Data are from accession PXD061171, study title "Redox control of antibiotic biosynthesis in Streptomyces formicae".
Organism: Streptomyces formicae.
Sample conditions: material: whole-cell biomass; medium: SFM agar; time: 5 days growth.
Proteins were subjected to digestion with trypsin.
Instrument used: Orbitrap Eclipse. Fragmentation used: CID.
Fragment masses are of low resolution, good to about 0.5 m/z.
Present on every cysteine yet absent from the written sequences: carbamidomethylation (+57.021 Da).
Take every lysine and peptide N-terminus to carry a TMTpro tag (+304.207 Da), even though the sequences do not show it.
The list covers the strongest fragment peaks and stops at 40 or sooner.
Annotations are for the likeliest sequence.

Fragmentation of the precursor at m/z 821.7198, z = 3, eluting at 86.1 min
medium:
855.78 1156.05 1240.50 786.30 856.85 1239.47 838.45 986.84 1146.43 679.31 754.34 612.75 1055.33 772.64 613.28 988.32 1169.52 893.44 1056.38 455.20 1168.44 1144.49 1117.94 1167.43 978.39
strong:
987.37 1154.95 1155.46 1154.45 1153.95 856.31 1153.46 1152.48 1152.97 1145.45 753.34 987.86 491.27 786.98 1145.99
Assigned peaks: {"838.45": "y7", "1055.33": "y9", "1168.44": "y10", "1239.47": "y11", "856.31": "y14^2", "987.37": "y16^2", "491.27": "b2", "753.34": "b4", "455.20": "b5^2", "612.75": "b7^2", "1145.45": "b17^2", "754.34": "b4 13C"}
Candidates:
* ADFDRWEALGCSGWGFER - 99%
Modified residues: only the fixed ones
Mass error: -0.9 ppm
Explained intensity: 29%
Cleavages seen: 8 of 17
Source protein: Choline dehydrogenase (KY5_7983c, A0A291QMQ5)